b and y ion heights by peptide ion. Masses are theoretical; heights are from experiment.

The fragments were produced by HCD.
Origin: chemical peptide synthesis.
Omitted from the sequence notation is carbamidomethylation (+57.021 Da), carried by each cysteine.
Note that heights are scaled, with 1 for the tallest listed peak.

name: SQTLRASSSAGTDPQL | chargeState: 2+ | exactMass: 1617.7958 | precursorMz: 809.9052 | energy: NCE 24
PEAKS
peak_mz:216.098 | rel:0.050 | label:b2
peak_mz:260.160 | rel:0.050 | label:y2
peak_mz:317.146 | rel:0.020 | label:b3
peak_mz:357.213 | rel:1.000 | label:y3
peak_mz:472.240 | rel:0.140 | label:y4
peak_mz:574.289 | rel:0.010 | label:b12++
peak_mz:586.331 | rel:0.050 | label:b5
peak_mz:630.309 | rel:0.060 | label:y6
peak_mz:631.802 | rel:0.090 | label:b13++
peak_mz:657.368 | rel:0.040 | label:b6
peak_mz:680.329 | rel:0.060 | label:b14++
peak_mz:701.346 | rel:0.040 | label:y7
peak_mz:702.360 | rel:0.020 | label:y14++
peak_mz:744.358 | rel:0.160 | label:b15++
peak_mz:788.378 | rel:0.030 | label:y8
peak_mz:831.432 | rel:0.050 | label:b8
peak_mz:875.411 | rel:0.020 | label:y9
peak_mz:918.464 | rel:0.070 | label:b9
peak_mz:989.501 | rel:0.160 | label:b10
peak_mz:1033.480 | rel:0.020 | label:y11
peak_mz:1046.522 | rel:0.050 | label:b11
peak_mz:1147.570 | rel:0.190 | label:b12
peak_mz:1189.581 | rel:0.020 | label:y12
peak_mz:1262.597 | rel:0.980 | label:b13
peak_mz:1359.650 | rel:0.020 | label:b14
peak_mz:1403.713 | rel:0.030 | label:y14

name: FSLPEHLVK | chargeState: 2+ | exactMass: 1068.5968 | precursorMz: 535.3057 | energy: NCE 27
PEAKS
peak_mz:147.113 | rel:0.060 | label:y1
peak_mz:235.108 | rel:0.250 | label:b2
peak_mz:246.181 | rel:0.030 | label:y2
peak_mz:348.192 | rel:0.020 | label:b3
peak_mz:359.265 | rel:0.020 | label:y3
peak_mz:361.713 | rel:0.220 | label:y6++
peak_mz:418.255 | rel:0.260 | label:y7++
peak_mz:461.771 | rel:0.050 | label:y8++
peak_mz:496.324 | rel:0.050 | label:y4
peak_mz:625.367 | rel:0.030 | label:y5
peak_mz:722.420 | rel:1.000 | label:y6
peak_mz:824.430 | rel:0.020 | label:b7
peak_mz:835.504 | rel:0.150 | label:y7
peak_mz:922.536 | rel:0.120 | label:y8

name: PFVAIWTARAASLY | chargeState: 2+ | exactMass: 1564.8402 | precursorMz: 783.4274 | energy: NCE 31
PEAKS
peak_mz:182.081 | rel:0.100 | label:y1
peak_mz:245.128 | rel:1.000 | label:b2
peak_mz:295.165 | rel:0.070 | label:y2
peak_mz:344.197 | rel:0.670 | label:b3
peak_mz:382.197 | rel:0.020 | label:y3
peak_mz:415.234 | rel:0.860 | label:b4
peak_mz:521.795 | rel:0.040 | label:b9++
peak_mz:528.318 | rel:0.210 | label:b5
peak_mz:557.314 | rel:0.080 | label:b10++
peak_mz:592.832 | rel:0.060 | label:b11++
peak_mz:636.348 | rel:0.080 | label:b12++
peak_mz:680.373 | rel:0.070 | label:y6
peak_mz:714.397 | rel:0.050 | label:b6
peak_mz:751.410 | rel:0.140 | label:y7
peak_mz:815.445 | rel:0.020 | label:b7
peak_mz:852.457 | rel:0.350 | label:y8
peak_mz:1038.537 | rel:0.920 | label:y9
peak_mz:1042.583 | rel:0.040 | label:b9
peak_mz:1113.620 | rel:0.020 | label:b10
peak_mz:1151.621 | rel:0.390 | label:y10
peak_mz:1184.657 | rel:0.060 | label:b11
peak_mz:1222.658 | rel:0.510 | label:y11
peak_mz:1271.690 | rel:0.080 | label:b12
peak_mz:1321.726 | rel:0.310 | label:y12
peak_mz:1384.774 | rel:0.030 | label:b13
peak_mz:1468.795 | rel:0.070 | label:y13